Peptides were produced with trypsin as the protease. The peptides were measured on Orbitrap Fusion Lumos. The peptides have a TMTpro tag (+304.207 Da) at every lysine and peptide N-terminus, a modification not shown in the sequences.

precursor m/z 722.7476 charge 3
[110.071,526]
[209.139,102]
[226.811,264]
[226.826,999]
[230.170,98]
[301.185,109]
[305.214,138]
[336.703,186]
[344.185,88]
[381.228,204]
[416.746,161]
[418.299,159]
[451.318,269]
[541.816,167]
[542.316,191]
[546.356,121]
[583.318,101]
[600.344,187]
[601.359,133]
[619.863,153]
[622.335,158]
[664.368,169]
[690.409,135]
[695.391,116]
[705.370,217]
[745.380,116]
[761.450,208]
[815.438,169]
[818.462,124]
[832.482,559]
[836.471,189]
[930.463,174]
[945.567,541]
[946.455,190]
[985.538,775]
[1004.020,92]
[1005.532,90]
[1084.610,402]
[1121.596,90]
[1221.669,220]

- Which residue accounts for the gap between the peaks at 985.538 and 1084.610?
  Peak-to-peak difference 99.072; matches valine (V), residue mass 99.068.

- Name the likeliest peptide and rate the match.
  {"NLSAAALHVGLSQPQLSR": 0.98}

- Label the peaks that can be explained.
  985.538 = y9, 832.482 = b6, 945.567 = b7, 110.071 = immonium H, 1084.610 = y10, 1221.669 = y11, 761.450 = b5, 542.316 = b8 2+ isotope, 600.344 = y5, 815.438 = y7, 541.816 = b8 2+, 619.863 = b10 2+, 305.214 = whole tag, 690.409 = b4, 601.359 = b3-H2O, 583.318 = y5-NH3
Looks chimeric with: DTTTIIDGVGEESAIQGR, charge 3, m/z 722.71; its peaks: 622.335 = b3, 836.471 = b5, 946.455 = y9, 1121.596 = b8